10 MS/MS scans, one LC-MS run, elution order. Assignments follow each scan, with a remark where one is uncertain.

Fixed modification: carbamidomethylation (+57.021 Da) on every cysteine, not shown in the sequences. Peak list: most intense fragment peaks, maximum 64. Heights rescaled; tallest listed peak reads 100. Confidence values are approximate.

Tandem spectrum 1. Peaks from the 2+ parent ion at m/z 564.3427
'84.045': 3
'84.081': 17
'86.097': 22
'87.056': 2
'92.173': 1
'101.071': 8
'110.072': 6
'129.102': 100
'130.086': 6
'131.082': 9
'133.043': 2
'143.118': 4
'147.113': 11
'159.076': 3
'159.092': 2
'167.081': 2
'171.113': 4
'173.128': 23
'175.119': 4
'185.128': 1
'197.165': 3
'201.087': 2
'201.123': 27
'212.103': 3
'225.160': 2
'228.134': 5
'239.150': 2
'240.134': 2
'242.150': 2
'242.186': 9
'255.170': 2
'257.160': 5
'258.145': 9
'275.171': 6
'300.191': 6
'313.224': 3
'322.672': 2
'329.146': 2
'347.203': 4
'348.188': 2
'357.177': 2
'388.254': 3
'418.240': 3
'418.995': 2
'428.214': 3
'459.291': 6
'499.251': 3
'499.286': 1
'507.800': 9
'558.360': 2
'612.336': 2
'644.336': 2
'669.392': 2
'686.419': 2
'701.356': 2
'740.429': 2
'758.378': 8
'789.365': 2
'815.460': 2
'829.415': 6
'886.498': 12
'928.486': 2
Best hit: LKAEQVAIQK
Probability: 0.99
Mass error: -0.1 ppm
Bond coverage: 9 of 9
Protein: Toluene tolerance protein Ttg2 (VSAL_I0508, B6EMB2)
Observed mass: 1126.671 Da
Ion assignments:
84.045,imm. E-H2O
84.081,imm. K-NH3
86.097,imm. L/I
101.071,imm. Q
129.102,y1-H2O
130.086,y1-NH3
147.113,y1
225.160,b2-NH3
242.186,b2
257.160,y2-H2O
258.145,y2-NH3
275.171,y2
313.224,b3
329.146,internal AEQ
357.177,internal EQV
388.254,y3
428.214,internal AEQV
459.291,y4
499.286,y9-NH3 2+
507.800,y9 2+
558.360,y5
669.392,b6
686.419,y6
740.429,b7
815.460,y7
886.498,y8
Another precursor seems to contribute: SLVAGGPAQNSK, 2+, precursor 564.80. Ions: b2 201.123, b3 300.191, y3 348.188, y6 644.336, y7 701.356, y8 758.378, y9 829.415, y10 928.486

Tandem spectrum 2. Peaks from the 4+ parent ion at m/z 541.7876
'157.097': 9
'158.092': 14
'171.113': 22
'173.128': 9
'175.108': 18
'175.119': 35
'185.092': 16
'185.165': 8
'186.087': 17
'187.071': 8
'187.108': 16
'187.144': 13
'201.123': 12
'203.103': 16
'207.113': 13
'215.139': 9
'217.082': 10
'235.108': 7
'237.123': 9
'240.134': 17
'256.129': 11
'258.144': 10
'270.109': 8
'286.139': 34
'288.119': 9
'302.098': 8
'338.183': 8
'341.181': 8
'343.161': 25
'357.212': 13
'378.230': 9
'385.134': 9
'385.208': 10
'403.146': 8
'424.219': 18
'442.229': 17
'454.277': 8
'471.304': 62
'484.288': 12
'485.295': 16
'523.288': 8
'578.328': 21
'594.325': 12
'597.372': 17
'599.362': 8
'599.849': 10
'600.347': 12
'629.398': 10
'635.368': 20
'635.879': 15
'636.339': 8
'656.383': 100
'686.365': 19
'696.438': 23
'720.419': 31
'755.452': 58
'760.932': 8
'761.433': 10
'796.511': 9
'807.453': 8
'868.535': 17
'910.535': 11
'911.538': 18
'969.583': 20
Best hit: TTASVVAYTDGETLVGQPAKR
Probability: 0.99
Mass error: +1.9 ppm
Bond coverage: 10 of 20
Protein: Chaperone protein DnaK (dnaK, B6EKA1)
Observed mass: 2163.121 Da
Ion assignments:
157.097,internal VG
158.092,y1-NH3
171.113,internal VA
175.108,a2
175.119,y1
185.092,b2-H2O
186.087,internal GQ
187.071,internal GE
187.108,internal SV
187.144,internal TL-CO
203.103,b2
207.113,internal AY-CO
215.139,internal TL
217.082,internal TD
235.108,internal AY
240.134,internal ASV-H2O
256.129,b3-H2O
258.144,internal ASV
270.109,internal GET-H2O
288.119,internal GET
302.098,internal DGE
343.161,b4-H2O
357.212,internal ASVV
378.230,y7 2+
403.146,internal TDGE
442.229,b5-H2O
454.277,y4-NH3
471.304,y4
485.295,y9 2+
578.328,y11 2+
599.362,y5
656.383,y6
686.365,y13 2+
755.452,y7
868.535,y8
969.583,y9

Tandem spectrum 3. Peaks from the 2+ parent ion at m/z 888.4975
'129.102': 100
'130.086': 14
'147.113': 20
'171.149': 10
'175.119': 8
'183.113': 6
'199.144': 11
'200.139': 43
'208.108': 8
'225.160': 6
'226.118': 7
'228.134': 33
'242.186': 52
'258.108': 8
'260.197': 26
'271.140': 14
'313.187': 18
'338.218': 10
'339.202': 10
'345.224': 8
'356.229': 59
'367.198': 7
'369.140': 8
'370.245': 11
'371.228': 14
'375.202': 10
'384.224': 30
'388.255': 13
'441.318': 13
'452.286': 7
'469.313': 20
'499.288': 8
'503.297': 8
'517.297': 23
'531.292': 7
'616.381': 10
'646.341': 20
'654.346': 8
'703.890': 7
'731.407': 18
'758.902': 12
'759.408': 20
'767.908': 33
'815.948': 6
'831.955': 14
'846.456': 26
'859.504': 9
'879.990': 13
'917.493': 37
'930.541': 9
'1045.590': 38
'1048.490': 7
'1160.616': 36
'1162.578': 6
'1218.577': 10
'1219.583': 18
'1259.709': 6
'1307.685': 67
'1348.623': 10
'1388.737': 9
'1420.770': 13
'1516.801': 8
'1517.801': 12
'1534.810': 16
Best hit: LKNIFDKASIEEQLK
Probability: 0.99
Mass error: -1.4 ppm
Bond coverage: 13 of 14
Protein: PTS system, lactose/cellobiose specific IIB subunit (VSAL_II0823, B6ES91)
Observed mass: 1774.980 Da
Ion assignments:
129.102,y1-H2O
130.086,y1-NH3
147.113,y1
200.139,internal KA
225.160,b2-NH3
228.134,internal NI
242.186,b2
258.108,internal EQ
260.197,y2
338.218,b3-H2O
339.202,b3-NH3
356.229,b3
370.245,y3-H2O
371.228,y3-NH3
375.202,internal NIF
388.255,y3
441.318,a4
452.286,b4-NH3
469.313,b4
499.288,y4-H2O
503.297,internal KNIF
517.297,y4
616.381,b5
646.341,y5
654.346,y11 2+
731.407,b6
758.902,b13 2+
759.408,b13 2+ 13C
767.908,y13 2+
831.955,y14 2+
846.456,y7
859.504,b7
879.990,precursor-NH3 2+
917.493,y8
930.541,b8
1045.590,y9
1160.616,y10
1259.709,b11
1307.685,y11
1388.737,b12
1420.770,y12
1516.801,b13
1517.801,b13 13C
1534.810,y13

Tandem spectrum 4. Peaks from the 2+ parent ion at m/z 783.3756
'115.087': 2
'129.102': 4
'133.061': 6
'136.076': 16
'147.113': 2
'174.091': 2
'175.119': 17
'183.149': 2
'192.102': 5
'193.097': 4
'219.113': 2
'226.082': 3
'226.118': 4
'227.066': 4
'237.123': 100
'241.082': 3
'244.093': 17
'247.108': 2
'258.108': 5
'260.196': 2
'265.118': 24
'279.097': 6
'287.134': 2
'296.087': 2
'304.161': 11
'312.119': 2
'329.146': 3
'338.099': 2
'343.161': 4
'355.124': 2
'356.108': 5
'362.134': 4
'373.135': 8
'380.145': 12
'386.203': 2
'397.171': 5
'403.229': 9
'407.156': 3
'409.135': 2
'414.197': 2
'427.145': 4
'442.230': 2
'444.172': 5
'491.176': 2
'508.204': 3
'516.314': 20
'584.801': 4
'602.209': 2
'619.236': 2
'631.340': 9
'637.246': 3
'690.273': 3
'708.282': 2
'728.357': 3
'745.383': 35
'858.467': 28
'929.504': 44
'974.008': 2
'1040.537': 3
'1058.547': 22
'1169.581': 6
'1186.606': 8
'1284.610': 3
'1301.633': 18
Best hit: TYDQEAINDLVER
Probability: 0.99
Mass error: -0.2 ppm
Bond coverage: 11 of 12
Protein: DUF3581 domain-containing protein (VSAL_I1766, B6EN40)
Observed mass: 1564.737 Da
Ion assignments:
136.076,imm. Y
175.119,y1
237.123,a2
244.093,internal DQ
247.108,b2-H2O
258.108,internal QE
265.118,b2
279.097,internal YD
287.134,y2-NH3
304.161,y2
329.146,internal QEA
343.161,internal IND
355.124,internal DQE-H2O
362.134,b3-H2O
373.135,internal DQE
380.145,b3
386.203,y3-NH3
403.229,y3
407.156,internal YDQ
414.197,internal AIND
442.230,internal QEAI
444.172,internal DQEA
491.176,b4-NH3
508.204,b4
516.314,y4
584.801,y10-H2O 2+
619.236,b5-H2O
631.340,y5
637.246,b5
690.273,b6-H2O
708.282,b6
728.357,y6-NH3
745.383,y6
858.467,y7
929.504,y8
1040.537,y9-H2O
1058.547,y9
1169.581,y10-NH3
1186.606,y10
1284.610,y11-NH3
1301.633,y11

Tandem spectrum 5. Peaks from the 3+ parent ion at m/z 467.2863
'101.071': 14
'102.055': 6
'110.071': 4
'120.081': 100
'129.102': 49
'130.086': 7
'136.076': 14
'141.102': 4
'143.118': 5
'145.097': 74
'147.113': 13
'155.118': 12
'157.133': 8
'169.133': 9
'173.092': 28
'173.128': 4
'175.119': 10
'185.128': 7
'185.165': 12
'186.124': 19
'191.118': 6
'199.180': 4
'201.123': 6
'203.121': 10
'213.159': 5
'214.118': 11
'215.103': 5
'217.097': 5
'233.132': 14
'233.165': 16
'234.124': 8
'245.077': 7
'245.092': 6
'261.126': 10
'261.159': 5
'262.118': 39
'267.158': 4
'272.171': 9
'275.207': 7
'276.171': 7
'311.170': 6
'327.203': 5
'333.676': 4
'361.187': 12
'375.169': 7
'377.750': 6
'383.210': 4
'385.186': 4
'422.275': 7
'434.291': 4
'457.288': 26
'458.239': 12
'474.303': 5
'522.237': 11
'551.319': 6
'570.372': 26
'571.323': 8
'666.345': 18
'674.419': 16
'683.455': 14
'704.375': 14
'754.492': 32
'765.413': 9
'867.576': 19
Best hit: TAFNVIAIIGKPR
Probability: 0.99
Mass error: +1.7 ppm
Bond coverage: 8 of 12
Protein: NAD kinase (nadK, B6EKA4)
Observed mass: 1398.837 Da
Ion assignments:
120.081,imm. F
145.097,a2
157.133,internal IA-CO
173.092,b2
175.119,y1
185.128,internal IA
185.165,internal VI-CO
186.124,internal GK
213.159,internal VI
214.118,internal NV
234.124,internal FN-CO
262.118,internal FN
272.171,y2
327.203,internal NVI
361.187,internal FNV
377.750,y7 2+
434.291,y8 2+
457.288,y4
570.372,y5
683.455,y6
754.492,y7
867.576,y8
Another precursor seems to contribute: M[Oxidation]INFLVDEFKK, 3+, precursor 467.25. Ions: y1 147.113, b2 261.126, y2 275.207, b3 375.169, y3 422.275, b4 522.237, y4 551.319, y5 666.345, y6 765.413

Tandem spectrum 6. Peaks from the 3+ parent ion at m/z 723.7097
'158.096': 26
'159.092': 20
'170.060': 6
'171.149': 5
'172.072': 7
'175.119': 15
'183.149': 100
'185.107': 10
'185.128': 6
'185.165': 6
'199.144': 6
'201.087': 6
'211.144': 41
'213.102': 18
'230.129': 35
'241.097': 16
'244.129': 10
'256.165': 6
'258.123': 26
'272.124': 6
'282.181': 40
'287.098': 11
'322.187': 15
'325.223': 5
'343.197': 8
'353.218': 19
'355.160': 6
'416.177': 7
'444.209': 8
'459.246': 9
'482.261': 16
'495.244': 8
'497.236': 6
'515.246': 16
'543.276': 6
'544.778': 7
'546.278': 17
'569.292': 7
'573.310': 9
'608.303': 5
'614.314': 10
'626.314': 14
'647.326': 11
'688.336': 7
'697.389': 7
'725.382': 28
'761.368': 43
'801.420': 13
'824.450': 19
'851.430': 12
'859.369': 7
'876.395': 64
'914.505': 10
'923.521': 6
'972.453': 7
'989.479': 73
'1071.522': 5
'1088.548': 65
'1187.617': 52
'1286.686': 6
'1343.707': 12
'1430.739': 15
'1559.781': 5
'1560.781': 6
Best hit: WAPIAAESGVVVIDNTSHFR
Probability: 0.99
Mass error: +2.7 ppm
Bond coverage: 16 of 19
Protein: Aspartate-semialdehyde dehydrogenase (asd, B6EIW4)
Observed mass: 2168.107 Da
Ion assignments:
159.092,imm. W
171.149,internal VV-CO
175.119,y1
183.149,internal PI-CO
185.128,internal IA
199.144,internal VV
201.087,internal AE
211.144,internal PI
230.129,y3 2+
244.129,internal SGV
256.165,internal IAA
258.123,b2
272.124,internal AAE
282.181,internal API
322.187,y2
343.197,internal SGVV
353.218,internal APIA
444.209,internal IDNT
459.246,y3
482.261,internal PIAAE
495.244,y8 2+
544.778,y9 2+
546.278,y4
569.292,internal PIAAES
647.326,y5
761.368,y6
851.430,y16 2+
859.369,y7-NH3
876.395,y7
972.453,y8-NH3
989.479,y8
1071.522,y9-NH3
1088.548,y9
1187.617,y10
1286.686,y11
1343.707,y12
1430.739,y13
1559.781,y14
1560.781,y14 13C

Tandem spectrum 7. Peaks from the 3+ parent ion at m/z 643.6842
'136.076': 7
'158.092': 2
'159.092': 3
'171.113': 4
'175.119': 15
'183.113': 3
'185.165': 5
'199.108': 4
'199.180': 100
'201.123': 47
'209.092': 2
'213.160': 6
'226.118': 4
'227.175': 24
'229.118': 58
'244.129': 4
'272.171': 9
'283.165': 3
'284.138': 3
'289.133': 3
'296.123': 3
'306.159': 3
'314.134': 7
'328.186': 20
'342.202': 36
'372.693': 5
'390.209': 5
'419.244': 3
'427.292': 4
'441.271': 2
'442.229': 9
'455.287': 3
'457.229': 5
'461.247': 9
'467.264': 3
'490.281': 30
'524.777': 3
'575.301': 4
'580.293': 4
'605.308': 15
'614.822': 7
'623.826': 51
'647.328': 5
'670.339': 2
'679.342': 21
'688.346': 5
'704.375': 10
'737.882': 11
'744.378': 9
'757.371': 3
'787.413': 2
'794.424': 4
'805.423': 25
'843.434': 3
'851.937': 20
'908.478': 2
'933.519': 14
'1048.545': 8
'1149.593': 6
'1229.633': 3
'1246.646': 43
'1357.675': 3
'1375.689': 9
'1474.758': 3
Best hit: LIDIVEPTDKTVDALMR
Probability: 0.99
Mass error: +1.0 ppm
Bond coverage: 16 of 16
Protein: Small ribosomal subunit protein uS10 (rpsJ, B6EPS4)
Observed mass: 1928.031 Da
Ion assignments:
158.092,y1-NH3
171.113,internal PT-CO
175.119,y1
183.113,internal TV-H2O
185.165,internal IV-CO
199.108,internal PT
199.180,a2
201.123,internal TV
213.160,internal IV
227.175,b2
229.118,internal ID
244.129,internal DK
289.133,y2-NH3
296.123,internal PTD-H2O
306.159,y2
314.134,internal PTD
328.186,internal DIV
342.202,b3
419.244,y3
427.292,a4
441.271,internal IDIV
442.229,internal PTDK
455.287,b4
457.229,internal DIVE
467.264,y8 2+
490.281,y4
524.777,y9 2+
575.301,y10 2+
605.308,y5
614.822,y11-H2O 2+
623.826,y11 2+
679.342,y12-H2O 2+
688.346,y12 2+
704.375,y6
737.882,y13 2+
787.413,y7-H2O
794.424,y14 2+
805.423,y7
851.937,y15 2+
908.478,y16 2+
933.519,y8
1048.545,y9
1149.593,y10
1246.646,y11
1357.675,y12-H2O
1375.689,y12
1474.758,y13

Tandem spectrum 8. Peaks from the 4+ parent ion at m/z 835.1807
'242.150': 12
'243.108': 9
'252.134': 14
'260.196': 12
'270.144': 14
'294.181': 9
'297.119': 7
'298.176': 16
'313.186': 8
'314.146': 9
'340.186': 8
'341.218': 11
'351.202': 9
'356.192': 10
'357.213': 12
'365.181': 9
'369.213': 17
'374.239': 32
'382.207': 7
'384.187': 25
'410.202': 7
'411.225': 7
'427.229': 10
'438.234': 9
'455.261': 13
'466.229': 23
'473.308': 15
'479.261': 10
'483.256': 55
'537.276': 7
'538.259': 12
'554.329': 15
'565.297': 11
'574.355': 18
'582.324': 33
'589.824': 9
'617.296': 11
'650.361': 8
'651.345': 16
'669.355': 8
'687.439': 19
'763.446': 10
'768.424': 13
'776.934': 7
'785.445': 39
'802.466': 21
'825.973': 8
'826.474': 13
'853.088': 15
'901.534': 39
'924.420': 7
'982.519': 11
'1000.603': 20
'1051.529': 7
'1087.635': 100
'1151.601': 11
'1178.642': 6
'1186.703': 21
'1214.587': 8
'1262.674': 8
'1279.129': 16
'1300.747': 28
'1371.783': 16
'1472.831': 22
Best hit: QLANQILPELADDKAINSHDSSTNGLINAFK
Probability: 0.60
Not ruled out: none of these, probability 0.40
Observed mass: 3336.694 Da
Ion assignments:
242.150,b2
294.181,y2
313.186,b3
410.202,b4-NH3
427.229,b4
479.261,y4
537.276,b5-H2O
538.259,b5-NH3
650.361,b6-H2O
651.345,b6-NH3
763.446,b7-H2O
853.088,y24 3+
1151.601,y11
1279.129,y24 2+
Another precursor seems to contribute: VPTANVSVVDLTVNLK, 2+, precursor 834.98. Ions: y2 260.196, b3 298.176, b4 369.213, y3 374.239, y4 473.308, b5 483.256, y5 574.355, b6 582.324, b7 669.355, y6 687.439, b8 768.424, y7 802.466, y8 901.534, b10 982.519, y9 1000.603, y10 1087.635, y11 1186.703, y12 1300.747, y13 1371.783, y14 1472.831

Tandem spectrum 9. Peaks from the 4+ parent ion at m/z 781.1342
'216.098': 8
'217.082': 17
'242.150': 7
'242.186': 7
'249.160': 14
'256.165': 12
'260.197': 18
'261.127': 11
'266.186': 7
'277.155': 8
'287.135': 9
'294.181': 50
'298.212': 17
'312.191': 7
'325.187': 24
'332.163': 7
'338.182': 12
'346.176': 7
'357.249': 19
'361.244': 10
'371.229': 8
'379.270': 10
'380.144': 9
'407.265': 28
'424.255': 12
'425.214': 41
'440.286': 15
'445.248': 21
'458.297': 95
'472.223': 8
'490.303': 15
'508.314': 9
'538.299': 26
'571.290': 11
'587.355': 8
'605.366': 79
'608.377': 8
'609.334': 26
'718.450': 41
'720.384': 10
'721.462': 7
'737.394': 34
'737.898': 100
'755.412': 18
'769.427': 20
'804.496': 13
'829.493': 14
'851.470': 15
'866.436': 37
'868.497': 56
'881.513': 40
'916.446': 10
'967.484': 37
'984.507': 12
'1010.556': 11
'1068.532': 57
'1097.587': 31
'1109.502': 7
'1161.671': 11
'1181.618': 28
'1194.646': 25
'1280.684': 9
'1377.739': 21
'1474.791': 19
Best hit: AIASGASECYVADLKEEMVSEYIFPTLK
Probability: 0.90
Mass error: +1.3 ppm
Bond coverage: 10 of 27
Protein: Argininosuccinate synthase (argG, B6EMN8)
Observed mass: 3120.508 Da
Ion assignments:
216.098,internal ASG
242.186,y2-H2O
256.165,b3
260.197,y2
287.135,internal ASGA
294.181,y5-H2O 2+
312.191,internal PTL
325.187,b4-H2O
346.176,internal FPT
361.244,y3
371.229,internal LKE
380.144,internal SEY
440.286,y4-H2O
458.297,y4
587.355,y5-H2O
605.366,y5
718.450,y6
881.513,y7
1010.556,y8
1097.587,y9
1109.502,b11
Another precursor seems to contribute: ALIM[Oxidation]PNLVPPVITTEQALSYR, 3+, precursor 781.43. Ions: b3 298.212, y2 338.182, y3 425.214, b4 445.248, y4 538.299, y5 609.334, y6 737.394, b7 769.427, y7 866.436, b8 868.497, y8 967.484, y9 1068.532, b11 1161.671, y10 1181.618, y11 1280.684, y12 1377.739, y13 1474.791

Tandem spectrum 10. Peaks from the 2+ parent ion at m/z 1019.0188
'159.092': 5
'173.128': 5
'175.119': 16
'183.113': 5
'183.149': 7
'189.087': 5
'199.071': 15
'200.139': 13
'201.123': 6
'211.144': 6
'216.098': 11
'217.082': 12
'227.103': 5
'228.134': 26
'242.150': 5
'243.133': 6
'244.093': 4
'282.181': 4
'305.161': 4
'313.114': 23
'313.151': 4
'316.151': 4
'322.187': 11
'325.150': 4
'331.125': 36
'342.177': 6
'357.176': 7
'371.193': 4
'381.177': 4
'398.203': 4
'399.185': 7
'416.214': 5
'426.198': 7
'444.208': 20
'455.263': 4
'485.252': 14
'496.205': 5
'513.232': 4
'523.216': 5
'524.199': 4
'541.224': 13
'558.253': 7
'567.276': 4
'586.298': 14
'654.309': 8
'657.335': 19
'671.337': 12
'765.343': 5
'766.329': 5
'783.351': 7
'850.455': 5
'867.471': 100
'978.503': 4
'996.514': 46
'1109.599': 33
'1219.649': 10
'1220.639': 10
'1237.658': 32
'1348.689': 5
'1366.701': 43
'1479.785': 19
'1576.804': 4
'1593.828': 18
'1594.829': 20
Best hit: DTNLNLEQLEPIATYFR
Probability: 0.99
Mass error: +0.8 ppm
Bond coverage: 14 of 16
Protein: Oxaloacetate decarboxylase 2, subunit alpha (VSAL_I0639, B6EGA9)
Observed mass: 2036.023 Da
Ion assignments:
175.119,y1
183.149,internal PI-CO
189.087,a2
199.071,b2-H2O
200.139,internal NL-CO
211.144,internal PI
216.098,internal TN
217.082,b2
227.103,internal EP
228.134,internal NL
242.150,internal QL
243.133,internal LE
282.181,internal PIA
305.161,y2-NH3
313.114,b3-H2O
322.187,y2
331.125,b3
342.177,internal NLN
357.176,internal NLE
371.193,internal LEQ
416.214,a4
426.198,b4-H2O
444.208,b4
455.263,internal NLNL
485.252,y3
541.224,b5-NH3
558.253,b5
586.298,y4
654.309,b6-NH3
657.335,y5
671.337,b6
783.351,b7-NH3
867.471,y7
978.503,y8-H2O
996.514,y8
1109.599,y9
1219.649,y10-H2O
1220.639,y10-NH3
1237.658,y10
1348.689,y11-H2O
1366.701,y11
1479.785,y12
1576.804,y13-NH3
1593.828,y13
1594.829,y13 13C

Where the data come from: The sample was obtained from Aliivibrio salmonicida LFI1238. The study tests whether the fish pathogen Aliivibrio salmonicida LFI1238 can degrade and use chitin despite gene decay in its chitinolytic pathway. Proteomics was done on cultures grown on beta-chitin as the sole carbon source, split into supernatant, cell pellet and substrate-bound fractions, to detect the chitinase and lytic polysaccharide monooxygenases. Conditions of this sample: strain: LFI1238; medium: minimal medium with 1% beta-chitin as sole carbon source; time: mid-exponential phase. The protease used was trypsin. Instrument and fragmentation method: Q Exactive, HCD.